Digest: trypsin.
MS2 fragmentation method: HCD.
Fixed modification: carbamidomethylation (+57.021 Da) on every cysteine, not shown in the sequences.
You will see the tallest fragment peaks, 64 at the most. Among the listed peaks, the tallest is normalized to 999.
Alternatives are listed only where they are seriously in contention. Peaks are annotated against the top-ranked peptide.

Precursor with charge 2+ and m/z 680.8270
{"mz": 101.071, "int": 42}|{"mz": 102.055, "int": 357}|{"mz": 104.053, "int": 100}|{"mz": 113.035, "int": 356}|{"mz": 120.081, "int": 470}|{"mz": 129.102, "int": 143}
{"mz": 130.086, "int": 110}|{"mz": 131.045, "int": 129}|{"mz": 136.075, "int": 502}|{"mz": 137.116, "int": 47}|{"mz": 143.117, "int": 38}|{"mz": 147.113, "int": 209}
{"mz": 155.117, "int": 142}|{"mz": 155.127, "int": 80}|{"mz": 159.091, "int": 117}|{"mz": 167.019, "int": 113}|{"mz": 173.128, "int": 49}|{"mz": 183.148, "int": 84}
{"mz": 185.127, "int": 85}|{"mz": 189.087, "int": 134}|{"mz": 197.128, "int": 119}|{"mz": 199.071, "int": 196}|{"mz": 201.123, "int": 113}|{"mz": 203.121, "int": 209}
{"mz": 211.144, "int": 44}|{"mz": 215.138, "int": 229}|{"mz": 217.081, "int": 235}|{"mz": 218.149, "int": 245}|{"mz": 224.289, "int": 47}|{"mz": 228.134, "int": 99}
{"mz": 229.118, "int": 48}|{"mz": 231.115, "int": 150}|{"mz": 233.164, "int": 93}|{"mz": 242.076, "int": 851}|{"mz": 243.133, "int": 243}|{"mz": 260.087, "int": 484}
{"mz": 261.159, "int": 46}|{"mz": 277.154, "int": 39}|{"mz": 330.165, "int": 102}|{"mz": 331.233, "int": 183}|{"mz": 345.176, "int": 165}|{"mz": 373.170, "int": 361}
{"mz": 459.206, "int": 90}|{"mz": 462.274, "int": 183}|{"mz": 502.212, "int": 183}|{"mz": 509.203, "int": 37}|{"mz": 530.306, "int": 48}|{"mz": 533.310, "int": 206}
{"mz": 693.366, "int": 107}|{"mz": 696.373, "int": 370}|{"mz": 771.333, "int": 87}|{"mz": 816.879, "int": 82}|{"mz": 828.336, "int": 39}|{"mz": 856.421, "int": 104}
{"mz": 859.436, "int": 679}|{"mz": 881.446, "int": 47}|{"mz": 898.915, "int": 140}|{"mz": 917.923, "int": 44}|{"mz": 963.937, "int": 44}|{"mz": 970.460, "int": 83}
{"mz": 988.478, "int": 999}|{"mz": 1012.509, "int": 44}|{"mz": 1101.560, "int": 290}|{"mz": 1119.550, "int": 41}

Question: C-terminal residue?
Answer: Residue: lysine (K).

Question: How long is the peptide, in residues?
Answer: 11 residues long.

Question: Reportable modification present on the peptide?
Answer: Yes, report carbamylation on the N-terminus.

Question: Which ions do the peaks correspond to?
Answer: y1 +K = 147.113, y2 +A = 218.149, y3 +L = 331.233, y4 +M = 462.274, y5 +A = 533.310, y6 +Y = 696.373, y7 +Y = 859.436, y8 +E = 988.478, y9 +I = 1101.560, b1 +(carb)-S = 131.045, b2 +E = 260.087, b3 +I = 373.170, b4 +E = 502.212, b6 +YY = 828.336, y1-H2O = 129.102, y1-NH3 = 130.086, y2-NH3 = 201.123, y8-H2O = 970.460, b2-H2O = 242.076, a3 = 345.176, int(LA) = 185.127, int(EI-CO) = 215.138, int(EI) = 243.133, Imm-E = 102.055, Imm-M = 104.053, Imm-Y = 136.075

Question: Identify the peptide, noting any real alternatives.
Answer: (carb)-SEIEYYAMLAK (secure)

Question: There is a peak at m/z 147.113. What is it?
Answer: What appears at m/z 147.113 is y1, namely the last residue (K), charge 1+.

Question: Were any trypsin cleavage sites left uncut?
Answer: It has none.

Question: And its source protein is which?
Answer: Large ribosomal subunit protein eL30 (RPL30, P62888), residues 58 to 68.